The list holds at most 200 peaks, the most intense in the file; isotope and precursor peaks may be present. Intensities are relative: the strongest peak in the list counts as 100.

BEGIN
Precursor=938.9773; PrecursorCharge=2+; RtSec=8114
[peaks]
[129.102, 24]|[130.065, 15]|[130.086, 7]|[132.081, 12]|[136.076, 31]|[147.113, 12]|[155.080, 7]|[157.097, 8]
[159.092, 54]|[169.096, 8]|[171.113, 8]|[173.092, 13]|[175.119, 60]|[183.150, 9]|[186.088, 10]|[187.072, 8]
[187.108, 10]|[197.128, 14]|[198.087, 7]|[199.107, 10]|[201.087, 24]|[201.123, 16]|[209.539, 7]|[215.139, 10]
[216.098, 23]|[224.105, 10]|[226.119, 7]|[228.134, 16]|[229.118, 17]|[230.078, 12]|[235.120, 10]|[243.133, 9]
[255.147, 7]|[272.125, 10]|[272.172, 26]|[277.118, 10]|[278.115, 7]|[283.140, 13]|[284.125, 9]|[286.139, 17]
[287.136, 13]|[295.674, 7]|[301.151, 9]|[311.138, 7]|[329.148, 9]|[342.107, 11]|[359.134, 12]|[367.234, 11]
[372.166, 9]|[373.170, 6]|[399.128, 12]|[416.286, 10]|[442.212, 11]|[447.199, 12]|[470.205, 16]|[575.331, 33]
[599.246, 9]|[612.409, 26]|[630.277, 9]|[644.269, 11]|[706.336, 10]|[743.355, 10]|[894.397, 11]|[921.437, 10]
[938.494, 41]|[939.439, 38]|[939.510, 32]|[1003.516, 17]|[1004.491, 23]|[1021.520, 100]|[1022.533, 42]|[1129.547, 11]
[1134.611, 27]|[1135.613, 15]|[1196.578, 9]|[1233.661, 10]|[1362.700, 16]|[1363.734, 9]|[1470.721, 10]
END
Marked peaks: 1021.520 (y8); 175.119 (y1); 159.092 (imm(W)); 575.331 (y4); 1134.611 (y9); 1004.491 (y8-NH3); 1003.516 (y8-H2O); 286.139 (internal-GVE); 1362.700 (y11); 1135.613 (y9 isotope); 230.078 (internal-GDG); 447.199 (internal-PPHD); 359.134 (b3); 644.269 (b6); 1233.661 (y10); 272.125 (internal-DGV); 329.148 (internal-GDGV)
Best hit: WGDGVEVLPPHDTWLR, 0.90
Elemental formula: C87H125N23O24; Cleavages seen: 7 of 15; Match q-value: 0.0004; Source protein: Uncharacterized protein (CHLRE_14g611100v5, A0A2K3CX87); Position in protein: 102-117; Observed mass: 1875.940 Da

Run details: The analysed material came from Chlamydomonas reinhardtii. Sample details: strain: M32; genotype: wild type; material: isolated cilia. Enzymatic digestion was performed using trypsin. For these measurements the instrument was Q Exactive HF and fragmentation was done by HCD.